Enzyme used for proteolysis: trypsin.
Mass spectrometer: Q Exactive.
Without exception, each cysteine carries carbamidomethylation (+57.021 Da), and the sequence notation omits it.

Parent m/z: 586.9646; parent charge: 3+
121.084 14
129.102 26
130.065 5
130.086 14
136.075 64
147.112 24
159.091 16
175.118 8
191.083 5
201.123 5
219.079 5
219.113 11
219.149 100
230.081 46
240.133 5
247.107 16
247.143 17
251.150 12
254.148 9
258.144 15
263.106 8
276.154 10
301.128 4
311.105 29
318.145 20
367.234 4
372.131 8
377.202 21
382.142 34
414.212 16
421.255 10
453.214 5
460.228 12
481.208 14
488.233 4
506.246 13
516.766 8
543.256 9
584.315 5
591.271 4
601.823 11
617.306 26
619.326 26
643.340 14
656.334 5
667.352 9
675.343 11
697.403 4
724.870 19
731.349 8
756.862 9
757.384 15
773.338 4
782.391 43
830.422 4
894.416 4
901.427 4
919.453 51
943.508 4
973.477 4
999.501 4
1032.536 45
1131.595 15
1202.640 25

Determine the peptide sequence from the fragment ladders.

Neutral precursor mass: 1757.872 Da, from m/z 586.9646 at charge 3+.

For the y series, read from the C-terminus and start from water plus a proton (19.018):
y1 147.112: +128.094 = K
y2 276.154: +129.042 = E
y3 377.202: +101.048 = T
y4 506.246: +129.044 = E
y5 619.326: +113.080 = L/I
y6 782.391: +163.065 = Y
y7 919.453: +137.062 = H
y8 1032.536: +113.083 = L/I
y9 1131.595: +99.059 = V
y10 1202.640: +71.045 = A
From the final y ion to the whole peptide (MH+): 556.24 = a gap that this step does not resolve

Result: {556.24}AVLHYLETEK, incomplete where a mass is shown. I and L are not distinguished.

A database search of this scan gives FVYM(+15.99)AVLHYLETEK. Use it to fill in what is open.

556.24 = FVYM(+15.99) (calculated 556.236)
The whole peptide comes to 1757.870 Da, against 1757.872 measured.

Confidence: very strong
Fragment assignments: a2 at 219.149; imm. Y at 136.075; y7 at 919.453; y8 at 1032.536; y6 at 782.391; internal-YM(+15.99)A at 382.142; internal-YM(+15.99) at 311.105; y5 at 619.326; y1-H2O at 129.102; y10 at 1202.640; y1 at 147.112; y3 at 377.202; internal-M(+15.99)AV at 318.145; y12-CH4SO^2+ at 724.870; b2 at 247.143; internal-LHY at 414.212; y9 at 1131.595; y2-H2O at 258.144; internal-VYM(+15.99)A at 481.208; y11-CH4SO^2+ at 643.340; y1-NH3 at 130.086; y4 at 506.246; internal-LH at 251.150; y7^2+ at 460.228; y10^2+ at 601.823; y11^2+ at 675.343; internal-AVLH at 421.255; y2 at 276.154; internal-HYLE at 543.256; y12^2+ at 756.862; y8^2+ at 516.766; internal-M(+15.99)A at 219.079; internal-M(+15.99)A-CO at 191.083; internal-HY at 301.128; y4-H2O at 488.233; y7-H2O at 901.427